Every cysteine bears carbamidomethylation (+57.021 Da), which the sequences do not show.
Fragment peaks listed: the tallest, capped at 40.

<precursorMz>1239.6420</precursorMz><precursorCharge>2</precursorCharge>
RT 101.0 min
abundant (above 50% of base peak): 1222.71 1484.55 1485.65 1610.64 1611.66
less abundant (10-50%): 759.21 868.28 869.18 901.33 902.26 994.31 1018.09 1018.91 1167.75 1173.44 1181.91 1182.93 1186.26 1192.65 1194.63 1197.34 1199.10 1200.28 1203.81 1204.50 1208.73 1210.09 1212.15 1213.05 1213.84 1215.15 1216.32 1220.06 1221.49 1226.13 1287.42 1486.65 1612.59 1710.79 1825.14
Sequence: DLSQPIDVPLLDATVAAFYGTGSK
ID confidence: fairly confident, 90%
PTMs: none | Elemental formula: C112H176N26O37 | Intensity explained: 35% | Backbone bonds with an ion: 6 of 23 | Order taken from the database: L2-Q4, P5-V8, P9-L11, D12-V15, F18-K24
Annotation: y7 at 759.21; b8 at 868.28; b8 isotope at 869.18; y9 at 901.33; y9 isotope at 902.26; y20(2+) at 1018.09; b11-H2O at 1173.44; y23(2+) at 1181.91; y13 at 1287.42; y16 at 1610.64; y16 isotope at 1611.66

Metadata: Protein digestion was performed with trypsin. Method used for fragmentation: CID. Fragment tolerance: 0.5 m/z.